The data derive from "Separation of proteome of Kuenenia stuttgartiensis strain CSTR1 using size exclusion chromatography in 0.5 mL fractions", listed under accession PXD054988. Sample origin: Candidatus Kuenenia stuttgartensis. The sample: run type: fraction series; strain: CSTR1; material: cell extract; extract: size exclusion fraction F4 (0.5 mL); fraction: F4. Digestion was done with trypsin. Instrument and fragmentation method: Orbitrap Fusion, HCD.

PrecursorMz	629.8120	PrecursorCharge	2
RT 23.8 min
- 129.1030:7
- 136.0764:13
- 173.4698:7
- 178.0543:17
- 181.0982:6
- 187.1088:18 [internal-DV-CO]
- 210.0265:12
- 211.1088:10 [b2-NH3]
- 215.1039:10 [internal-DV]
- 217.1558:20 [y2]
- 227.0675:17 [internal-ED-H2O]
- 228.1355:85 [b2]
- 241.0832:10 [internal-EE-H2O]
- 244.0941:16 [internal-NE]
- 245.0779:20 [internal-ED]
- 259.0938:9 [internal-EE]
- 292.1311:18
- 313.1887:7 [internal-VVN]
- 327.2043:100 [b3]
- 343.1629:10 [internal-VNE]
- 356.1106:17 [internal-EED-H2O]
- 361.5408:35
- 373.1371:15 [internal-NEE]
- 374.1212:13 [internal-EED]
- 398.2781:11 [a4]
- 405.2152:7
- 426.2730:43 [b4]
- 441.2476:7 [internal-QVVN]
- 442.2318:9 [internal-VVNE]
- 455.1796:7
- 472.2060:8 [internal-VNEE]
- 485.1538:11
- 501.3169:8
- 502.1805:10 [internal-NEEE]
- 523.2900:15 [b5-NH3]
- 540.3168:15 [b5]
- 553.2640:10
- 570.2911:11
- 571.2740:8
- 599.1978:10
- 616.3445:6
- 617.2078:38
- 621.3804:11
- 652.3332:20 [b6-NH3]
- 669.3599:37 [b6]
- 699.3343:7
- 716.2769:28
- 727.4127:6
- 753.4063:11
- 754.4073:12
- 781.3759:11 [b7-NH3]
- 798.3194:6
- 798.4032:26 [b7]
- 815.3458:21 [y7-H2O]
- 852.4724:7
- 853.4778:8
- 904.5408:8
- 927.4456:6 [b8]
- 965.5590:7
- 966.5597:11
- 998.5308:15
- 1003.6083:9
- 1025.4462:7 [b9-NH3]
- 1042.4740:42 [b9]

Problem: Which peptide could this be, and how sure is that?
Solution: VQVVNEEEDVV (confident, 99%)
Likely interfering peptide: YQLVHDLGVGR/2 at m/z 628.84, with b2 at 292.1311; b3 at 405.2152; y5 at 501.3169; y6 at 616.3445; y7 at 753.4063; y8 at 852.4724; y9 at 965.5590